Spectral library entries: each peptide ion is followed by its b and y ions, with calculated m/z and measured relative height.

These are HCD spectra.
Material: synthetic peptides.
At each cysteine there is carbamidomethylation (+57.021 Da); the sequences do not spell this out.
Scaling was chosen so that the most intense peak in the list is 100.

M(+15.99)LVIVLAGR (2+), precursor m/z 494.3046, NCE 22
628.414|100 = y6+
360.195|76 = b3+
727.482|69 = y7+
261.127|48 = b2+
515.330|39 = y5+
416.262|18 = y4+
473.279|17 = b4+
572.348|11 = b5+
303.178|10 = y3+
232.140|6 = y2+
840.567|5 = y8+
685.432|4 = b6+
175.119|2 = y1+

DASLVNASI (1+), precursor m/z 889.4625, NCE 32
274.103|100 = b3+
387.187|70 = b4+
671.336|30 = b7+
486.256|22 = b5+
187.071|21 = b2+
219.134|16 = y2+
290.171|5 = y3+
404.214|4 = y4+
600.299|4 = b6+
132.102|3 = y1+
503.282|3 = y5+

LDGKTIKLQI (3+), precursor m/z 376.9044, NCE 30
508.311|100 = y9++
132.102|93 = y1+
501.340|75 = y4+
715.471|75 = y6+
515.282|74 = b5+
229.118|49 = b2+
260.160|39 = y2+
378.734|35 = b7++
614.424|35 = y5+
756.461|35 = b7+
422.287|18 = y7++
450.797|16 = y8++
499.306|16 = b9++
258.145|13 = b5++
628.366|13 = b6+

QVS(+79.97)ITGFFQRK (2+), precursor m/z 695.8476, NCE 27
883.478|100 = y7+
782.431|64 = y6+
578.341|29 = y4+
582.284|23 = y9++
622.795|19 = b10++
1163.561|18 = y9+
996.562|17 = y8+
498.785|16 = y8++
228.134|14 = b2+
442.243|14 = y7++
725.409|14 = y5+
147.113|13 = y1+
431.272|13 = y3+
631.818|13 = y10++
303.214|10 = y2+
395.133|7 = b3+

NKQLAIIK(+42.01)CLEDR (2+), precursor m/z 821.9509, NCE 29
1272.698|100 = y10+
1159.614|97 = y9+
975.493|88 = y7+
1400.757|85 = y11+
1088.577|78 = y8+
862.409|58 = y6+
243.145|49 = b2+
371.204|39 = b3+
668.409|32 = b6+
484.288|29 = b4+
175.119|27 = y1+
555.325|26 = b5+
692.303|20 = y5+
764.929|19 = y12++
290.146|9 = y2+
781.493|8 = b7+
419.188|7 = y3+
951.599|7 = b8+